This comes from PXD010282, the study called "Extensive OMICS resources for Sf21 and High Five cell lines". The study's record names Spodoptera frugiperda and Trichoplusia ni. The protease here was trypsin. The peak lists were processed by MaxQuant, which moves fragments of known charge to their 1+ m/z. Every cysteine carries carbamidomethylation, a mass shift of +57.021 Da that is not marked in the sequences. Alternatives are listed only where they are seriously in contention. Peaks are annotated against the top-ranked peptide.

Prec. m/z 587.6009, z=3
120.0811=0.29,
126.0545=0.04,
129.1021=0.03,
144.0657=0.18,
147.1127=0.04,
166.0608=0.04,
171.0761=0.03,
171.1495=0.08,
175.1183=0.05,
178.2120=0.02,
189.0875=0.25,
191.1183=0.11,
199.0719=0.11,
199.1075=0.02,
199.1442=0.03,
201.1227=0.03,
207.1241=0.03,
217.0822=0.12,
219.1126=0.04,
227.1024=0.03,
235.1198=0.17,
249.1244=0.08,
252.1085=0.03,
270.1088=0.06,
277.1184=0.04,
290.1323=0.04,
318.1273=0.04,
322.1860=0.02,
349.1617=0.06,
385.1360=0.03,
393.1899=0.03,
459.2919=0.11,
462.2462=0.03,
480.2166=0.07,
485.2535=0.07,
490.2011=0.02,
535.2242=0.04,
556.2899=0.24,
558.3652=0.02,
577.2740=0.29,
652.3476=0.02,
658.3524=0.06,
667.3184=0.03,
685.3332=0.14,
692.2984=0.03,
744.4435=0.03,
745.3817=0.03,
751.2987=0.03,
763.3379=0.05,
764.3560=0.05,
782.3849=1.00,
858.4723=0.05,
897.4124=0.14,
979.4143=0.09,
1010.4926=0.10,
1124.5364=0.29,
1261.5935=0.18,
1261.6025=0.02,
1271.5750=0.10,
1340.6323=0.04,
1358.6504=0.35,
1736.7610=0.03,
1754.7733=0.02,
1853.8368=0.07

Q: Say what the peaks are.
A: 175.12 y1 | 322.19 y2 | 485.25 y3 | 556.29 y4 | 685.33 y5 | 782.38 y6 | 897.41 y7 | 1010.49 y8 | 1124.54 y9 | 1261.59 y10 | 1358.65 y11 | 217.08 b2 | 751.30 b7 | 979.41 b9 | 490.20 b9(2+) | 667.32 y5-H2O | 1340.63 y11-H2O | 764.36 y13-NH3(2+) | 199.07 b2-H2O | 270.11 b3-H2O | 385.14 b4-H2O | 189.09 a2 | 199.11 internal PE-CO | 207.12 internal PH-CO | 227.10 internal PE | 235.12 internal PH | 252.11 internal HN | 349.16 internal PHN | 462.25 internal PHNI | 577.27 internal PHNID | 120.08 imm F

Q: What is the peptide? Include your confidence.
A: DTADPHNIDPEAYFR 99%

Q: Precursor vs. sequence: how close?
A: +0.4 ppm, based on a calculated m/z of 587.6007.

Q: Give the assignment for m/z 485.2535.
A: m/z 485.2535: y3, the last 3 residues (YFR), charge 1+.

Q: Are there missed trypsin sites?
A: Count: 0.